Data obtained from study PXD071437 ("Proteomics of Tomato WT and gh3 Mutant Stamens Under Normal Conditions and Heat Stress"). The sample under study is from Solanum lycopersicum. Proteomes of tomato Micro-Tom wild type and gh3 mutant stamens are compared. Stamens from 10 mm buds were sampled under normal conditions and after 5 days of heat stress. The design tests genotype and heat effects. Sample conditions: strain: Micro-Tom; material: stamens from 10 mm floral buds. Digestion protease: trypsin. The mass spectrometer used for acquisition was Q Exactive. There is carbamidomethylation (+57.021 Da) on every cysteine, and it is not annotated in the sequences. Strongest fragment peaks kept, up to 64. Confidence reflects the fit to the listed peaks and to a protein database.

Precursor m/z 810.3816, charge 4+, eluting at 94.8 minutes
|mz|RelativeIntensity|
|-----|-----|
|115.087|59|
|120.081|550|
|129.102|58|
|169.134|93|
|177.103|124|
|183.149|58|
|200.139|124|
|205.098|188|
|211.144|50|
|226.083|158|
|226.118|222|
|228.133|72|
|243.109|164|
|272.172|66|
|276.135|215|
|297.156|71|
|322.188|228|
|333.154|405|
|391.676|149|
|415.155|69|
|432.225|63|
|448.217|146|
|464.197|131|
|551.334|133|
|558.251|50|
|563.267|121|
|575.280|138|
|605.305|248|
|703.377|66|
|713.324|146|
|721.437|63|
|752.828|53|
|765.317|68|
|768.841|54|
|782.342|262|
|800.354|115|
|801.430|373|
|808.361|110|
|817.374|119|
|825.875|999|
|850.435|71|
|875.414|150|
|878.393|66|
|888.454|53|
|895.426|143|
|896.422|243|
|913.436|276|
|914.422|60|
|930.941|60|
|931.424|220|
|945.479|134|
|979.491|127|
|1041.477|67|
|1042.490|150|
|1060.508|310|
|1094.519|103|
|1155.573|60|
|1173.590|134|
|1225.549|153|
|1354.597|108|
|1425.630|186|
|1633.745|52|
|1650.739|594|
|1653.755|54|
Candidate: NQGDINASLLMGFQVPQAEMDEFKNQADK (99%)
Modifications: none; Chemical formula: C138H216N38O48S2; Calculated monoisotopic mass: 3237.5071 Da; Precursor error: -3.0 ppm; Share of listed intensity explained: 68%; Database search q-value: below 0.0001; Neutral mass: 3237.497 Da; Order not fixed by the main ion series: N1-Q2, G3-D4, I5-A7, L10-M11, G12-Q14, P16-Q17, N25-K29
Annotated peaks: 575.280: y(5); 703.377: y(6); 850.435: y(7); 979.491: y(8); 1094.519: y(9); 1225.549: y(10); 1354.597: y(11); 1425.630: y(12); 1650.739: y(14); 825.875: y(14)^2; 875.414: y(15)^2; 1041.477: y(18)^2; 243.109: b(2); 415.155: b(4); 713.324: b(7); 800.354: b(8); 913.436: b(9); 129.102: y(1)-H2O; 558.251: y(5)-NH3; 768.841: y(13)-NH3^2; 1633.745: y(14)-NH3; 817.374: y(14)-NH3^2; 930.941: y(16)-NH3^2; 226.083: b(2)-NH3; 782.342: b(8)-H2O; 895.426: b(9)-H2O; 896.422: b(9)-NH3; 177.103: internal-GF-CO; 200.139: internal-IN-CO; 205.098: internal-GF; 226.118: internal-PQ; 228.133: internal-IN; 276.135: internal-FQ; 297.156: internal-PQA; 333.154: internal-GFQ; 432.225: internal-GFQV; 464.197: internal-MGFQ; 120.081: immonium F